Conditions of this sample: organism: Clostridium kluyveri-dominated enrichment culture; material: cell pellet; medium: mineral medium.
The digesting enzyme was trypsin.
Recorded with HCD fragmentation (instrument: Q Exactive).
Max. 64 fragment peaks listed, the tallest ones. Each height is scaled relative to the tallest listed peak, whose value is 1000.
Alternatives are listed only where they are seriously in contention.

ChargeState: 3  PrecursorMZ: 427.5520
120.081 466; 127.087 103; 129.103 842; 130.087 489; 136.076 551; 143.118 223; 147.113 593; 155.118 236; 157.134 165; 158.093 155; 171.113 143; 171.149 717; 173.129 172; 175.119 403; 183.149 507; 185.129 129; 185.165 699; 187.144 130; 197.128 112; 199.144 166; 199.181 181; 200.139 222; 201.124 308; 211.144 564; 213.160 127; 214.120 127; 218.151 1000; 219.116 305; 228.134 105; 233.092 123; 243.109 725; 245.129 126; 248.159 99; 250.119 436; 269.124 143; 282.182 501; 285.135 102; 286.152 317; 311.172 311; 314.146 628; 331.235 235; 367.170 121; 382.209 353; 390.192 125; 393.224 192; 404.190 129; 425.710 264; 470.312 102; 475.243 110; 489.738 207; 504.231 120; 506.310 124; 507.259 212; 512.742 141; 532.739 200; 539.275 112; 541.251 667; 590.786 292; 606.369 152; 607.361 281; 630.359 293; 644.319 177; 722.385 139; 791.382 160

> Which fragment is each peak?
y1 +K: 147.113
y5: 507.259
y6 +H: 644.319
y7 +F: 791.382
b2 +LV: 213.160
y1-H2O: 129.103
y1-NH3: 130.087
y5-H2O++: 245.129
y6-NH3++: 314.146
a2: 185.165
int(HSAA): 367.170
immonium F: 120.081
immonium Y: 136.076

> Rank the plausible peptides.
LVNYFHSAAMK - 0.90; LVNYFHSAMAK - 0.05
The peaks leave doubt about the order of one residue pair.

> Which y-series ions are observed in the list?
y1, y5, y6 and y7.